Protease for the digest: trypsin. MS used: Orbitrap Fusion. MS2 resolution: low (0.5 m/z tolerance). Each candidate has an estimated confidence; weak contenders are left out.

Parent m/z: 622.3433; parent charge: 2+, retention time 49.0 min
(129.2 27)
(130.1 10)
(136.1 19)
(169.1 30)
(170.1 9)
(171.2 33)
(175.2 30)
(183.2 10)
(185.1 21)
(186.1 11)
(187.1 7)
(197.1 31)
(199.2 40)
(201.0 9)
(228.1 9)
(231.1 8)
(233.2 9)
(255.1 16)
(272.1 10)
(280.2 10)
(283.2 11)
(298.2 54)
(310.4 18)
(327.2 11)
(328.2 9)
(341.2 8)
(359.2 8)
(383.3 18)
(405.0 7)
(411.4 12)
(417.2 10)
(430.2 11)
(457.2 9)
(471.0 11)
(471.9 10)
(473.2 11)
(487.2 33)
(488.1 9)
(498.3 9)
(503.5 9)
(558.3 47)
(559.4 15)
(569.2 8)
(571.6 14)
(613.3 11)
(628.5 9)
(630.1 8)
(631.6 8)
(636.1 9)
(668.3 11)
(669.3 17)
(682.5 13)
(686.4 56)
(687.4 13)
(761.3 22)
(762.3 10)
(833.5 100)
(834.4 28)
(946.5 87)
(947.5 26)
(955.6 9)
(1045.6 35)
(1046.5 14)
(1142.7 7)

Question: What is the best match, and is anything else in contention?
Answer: TPVLFQAGASPR (secure, 99%)

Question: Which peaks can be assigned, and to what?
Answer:
171.2  a2
175.2  y1
199.2  b2
272.1  y2
280.2  b3-H2O
298.2  b3
341.2  y3-H2O
359.2  y3
383.3  a4
411.4  b4
417.2  y8++
430.2  y4
487.2  y5
488.1  y5 isotope
558.3  y6 or b5
613.3  precursor-H2O++
686.4  y7
687.4  y7 isotope
833.5  y8
834.4  y8 isotope
946.5  y9
947.5  y9 isotope
955.6  b10-NH3
1045.6  y10
1046.5  y10 isotope
1142.7  y11

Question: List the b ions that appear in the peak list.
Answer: b2, b3 and b4.

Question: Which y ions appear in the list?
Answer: y1, y2, y3, y4, y5, y7, y8, y9, y10 and y11.

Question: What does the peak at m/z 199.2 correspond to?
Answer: m/z 199.2 is due to b2, that is, the first 2 residues (TP), charge 1+.

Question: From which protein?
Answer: Xenobiotic compound monooxygenase, DszA family (MSMEI_1999, I7FA90), residues 220 to 231.